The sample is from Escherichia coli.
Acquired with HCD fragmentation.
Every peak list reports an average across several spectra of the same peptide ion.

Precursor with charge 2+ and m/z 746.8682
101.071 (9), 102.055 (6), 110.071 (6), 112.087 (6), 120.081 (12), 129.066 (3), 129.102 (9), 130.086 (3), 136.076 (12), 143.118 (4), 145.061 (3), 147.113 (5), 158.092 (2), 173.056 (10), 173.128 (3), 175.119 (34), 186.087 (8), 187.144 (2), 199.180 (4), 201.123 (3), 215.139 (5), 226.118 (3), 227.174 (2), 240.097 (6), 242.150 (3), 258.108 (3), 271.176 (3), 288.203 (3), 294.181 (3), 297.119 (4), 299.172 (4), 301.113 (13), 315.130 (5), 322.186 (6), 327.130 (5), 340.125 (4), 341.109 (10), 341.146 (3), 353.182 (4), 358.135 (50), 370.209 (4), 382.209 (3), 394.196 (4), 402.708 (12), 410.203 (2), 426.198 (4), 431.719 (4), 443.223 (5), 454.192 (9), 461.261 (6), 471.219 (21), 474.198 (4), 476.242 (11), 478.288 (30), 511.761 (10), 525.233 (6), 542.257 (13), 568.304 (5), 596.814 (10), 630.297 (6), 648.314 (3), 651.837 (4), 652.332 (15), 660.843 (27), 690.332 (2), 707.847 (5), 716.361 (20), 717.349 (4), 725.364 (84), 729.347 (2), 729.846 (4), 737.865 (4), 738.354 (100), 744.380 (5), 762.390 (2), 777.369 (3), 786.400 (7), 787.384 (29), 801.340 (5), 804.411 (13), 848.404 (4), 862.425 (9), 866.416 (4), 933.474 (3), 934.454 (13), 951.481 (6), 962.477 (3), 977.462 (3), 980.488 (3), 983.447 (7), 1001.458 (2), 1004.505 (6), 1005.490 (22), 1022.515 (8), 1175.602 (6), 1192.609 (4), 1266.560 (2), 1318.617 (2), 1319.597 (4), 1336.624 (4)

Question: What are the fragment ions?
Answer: y1 +R 175.119, y3 +FR 478.288, y6 +PND 804.411, y6 2+ 402.708, y7 +F 951.481, y7 2+ 476.242, y8 +A 1022.515, y8 2+ 511.761, y9 2+ +I 568.304, y10 2+ +G 596.814, y11 2+ +Q 660.843, b1 +[Carbamyl]-E 173.056, b2 +Q 301.113, b3 +G 358.135, b4 +I 471.219, b5 +A 542.257, b11 1318.617, y1-NH3 158.092, y3-NH3 461.261, y5-NH3 690.332, y6-NH3 787.384, y6-NH3 2+ 394.196, y7-H2O 933.474, y7-NH3 934.454, y8-H2O 1004.505, y8-NH3 1005.490, y10-NH3 1175.602, y11-H2O 2+ 651.837, y11-NH3 2+ 652.332, b3-H2O 340.125, b3-NH3 341.109, b4-NH3 454.192, b5-NH3 525.233, a1 145.061, a4 443.223, p-H2O 2+ 737.865, p-NH3 2+ 738.354, internal QG 186.087, internal GIA 242.150, internal QGI 299.172, internal PND 327.130, internal QGIA 370.209, internal FPND 474.198, internal PNDFR 630.297, imm Q 101.071, imm E 102.055, imm R-NH3 112.087, imm F 120.081

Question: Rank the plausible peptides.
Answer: [Carbamyl]-EQGIAFPNDFRR
Assignment confidence: 95%